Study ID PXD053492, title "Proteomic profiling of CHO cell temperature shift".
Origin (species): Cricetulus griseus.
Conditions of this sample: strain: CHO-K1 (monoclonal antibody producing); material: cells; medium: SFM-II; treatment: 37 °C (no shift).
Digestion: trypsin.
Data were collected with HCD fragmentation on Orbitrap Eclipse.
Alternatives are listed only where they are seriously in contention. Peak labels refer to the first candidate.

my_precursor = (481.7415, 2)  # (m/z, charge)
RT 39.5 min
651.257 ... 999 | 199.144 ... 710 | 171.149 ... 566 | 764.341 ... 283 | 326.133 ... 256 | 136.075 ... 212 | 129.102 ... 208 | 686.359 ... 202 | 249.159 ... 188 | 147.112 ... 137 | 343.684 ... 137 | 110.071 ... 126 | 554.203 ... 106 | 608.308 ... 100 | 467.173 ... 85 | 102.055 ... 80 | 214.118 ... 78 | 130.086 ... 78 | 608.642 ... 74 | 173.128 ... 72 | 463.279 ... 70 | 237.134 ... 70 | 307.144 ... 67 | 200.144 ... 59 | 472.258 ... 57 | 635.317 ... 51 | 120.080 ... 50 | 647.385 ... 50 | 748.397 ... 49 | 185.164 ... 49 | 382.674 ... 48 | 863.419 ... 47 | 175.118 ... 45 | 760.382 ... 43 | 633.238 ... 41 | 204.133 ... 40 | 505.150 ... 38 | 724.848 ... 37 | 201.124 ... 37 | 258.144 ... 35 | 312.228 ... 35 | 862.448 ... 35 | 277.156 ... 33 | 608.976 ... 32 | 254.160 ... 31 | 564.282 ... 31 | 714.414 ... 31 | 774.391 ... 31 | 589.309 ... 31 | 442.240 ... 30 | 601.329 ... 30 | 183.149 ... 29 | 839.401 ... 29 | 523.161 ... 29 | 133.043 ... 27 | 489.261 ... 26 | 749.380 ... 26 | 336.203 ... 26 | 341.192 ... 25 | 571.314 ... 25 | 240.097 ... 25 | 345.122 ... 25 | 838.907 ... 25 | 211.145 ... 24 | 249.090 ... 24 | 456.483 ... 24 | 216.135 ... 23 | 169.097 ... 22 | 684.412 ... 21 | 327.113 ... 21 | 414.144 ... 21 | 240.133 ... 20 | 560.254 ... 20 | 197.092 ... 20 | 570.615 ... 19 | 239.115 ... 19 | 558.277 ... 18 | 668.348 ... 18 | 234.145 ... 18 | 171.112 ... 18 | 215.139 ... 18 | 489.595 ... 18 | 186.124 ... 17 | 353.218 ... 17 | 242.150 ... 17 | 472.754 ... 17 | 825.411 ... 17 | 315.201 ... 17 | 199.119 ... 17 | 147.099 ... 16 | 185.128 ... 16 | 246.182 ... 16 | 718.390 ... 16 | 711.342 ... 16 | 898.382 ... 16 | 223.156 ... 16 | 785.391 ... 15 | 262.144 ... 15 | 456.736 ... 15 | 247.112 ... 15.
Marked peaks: 147.112 is y1 +K, 307.144 is y2 +C[Carbamidomethyl], 467.173 is y3 +C[Carbamidomethyl], 554.203 is y4 +S, 651.257 is y5 +P, 326.133 is y5++, 764.341 is y6 +I, 382.674 is y6++, 199.144 is b2 +VV, 312.228 is b3 +I, 129.102 is y1-H2O, 130.086 is y1-NH3, 171.149 is a2, 183.149 is int. IP-CO, 211.145 is int. IP, 327.113 is int. PSC[Carbamidomethyl]-H2O, 345.122 is int. PSC[Carbamidomethyl], 505.150 is int. PSC[Carbamidomethyl]C[Carbamidomethyl], 133.043 is imm. C(cam)
Interpretation: VVIPSC[Carbamidomethyl]C[Carbamidomethyl]K
How sure: 99%
Monoisotopic mass: 961.4725 Da
Share of listed intensity explained: 53%
Backbone bonds with an ion: 6 of 7
Likely also present: YIPFTHGK (2+, m/z 481.76): 204.133 is y2, 277.156 is b2, 341.192 is y3, 442.240 is y4, 589.309 is y5, 686.359 is y6